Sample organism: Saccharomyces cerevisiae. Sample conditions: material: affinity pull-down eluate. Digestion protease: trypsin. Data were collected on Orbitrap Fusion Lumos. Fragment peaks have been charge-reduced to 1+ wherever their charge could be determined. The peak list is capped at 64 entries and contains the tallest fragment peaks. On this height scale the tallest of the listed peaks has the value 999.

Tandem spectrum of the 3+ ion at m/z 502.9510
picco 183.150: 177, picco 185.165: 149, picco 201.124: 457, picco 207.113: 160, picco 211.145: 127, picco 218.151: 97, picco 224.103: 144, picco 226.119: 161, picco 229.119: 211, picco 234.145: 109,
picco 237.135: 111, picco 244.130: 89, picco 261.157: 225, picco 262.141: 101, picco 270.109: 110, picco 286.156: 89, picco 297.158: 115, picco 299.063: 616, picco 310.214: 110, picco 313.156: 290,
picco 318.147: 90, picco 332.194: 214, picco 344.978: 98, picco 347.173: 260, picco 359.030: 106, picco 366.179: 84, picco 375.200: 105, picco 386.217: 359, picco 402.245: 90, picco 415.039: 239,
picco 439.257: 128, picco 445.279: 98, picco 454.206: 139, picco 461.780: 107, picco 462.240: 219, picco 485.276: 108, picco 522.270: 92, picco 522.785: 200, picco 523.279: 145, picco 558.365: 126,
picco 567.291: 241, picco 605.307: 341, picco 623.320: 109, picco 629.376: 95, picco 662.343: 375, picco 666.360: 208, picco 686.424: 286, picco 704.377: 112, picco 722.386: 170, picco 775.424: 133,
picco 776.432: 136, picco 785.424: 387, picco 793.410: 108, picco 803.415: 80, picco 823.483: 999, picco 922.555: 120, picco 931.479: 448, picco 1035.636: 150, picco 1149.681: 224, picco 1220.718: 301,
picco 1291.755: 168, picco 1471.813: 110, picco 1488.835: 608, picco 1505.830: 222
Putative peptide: QSAANLVHQLIANK (confident)
PTMs: none; Chemical formula: C65H111N21O20; Calculated mass: 1505.8314 Da; Mass error: -0.2 ppm; Share of listed intensity explained: 37%; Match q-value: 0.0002; Species: Saccharomyces cerevisiae; Order not fixed by the main ion series: Q1-S2, N13-K14
Marked peaks: y2-17 at 244.130; y2 at 261.157; b3-17 at 270.109; y3 at 332.194; y4 at 445.279; b5-18 at 454.206; y8^2 at 461.780; b10-18^2 at 522.785; b10-17^2 at 523.279; y5 at 558.365; b6-18 at 567.291; b7-18 at 666.360; y6 at 686.424; b8-18 at 803.415; y7 at 823.483; y8 at 922.555; b9-18 at 931.479; y9 at 1035.636; y10 at 1149.681; y11 at 1220.718; y12 at 1291.755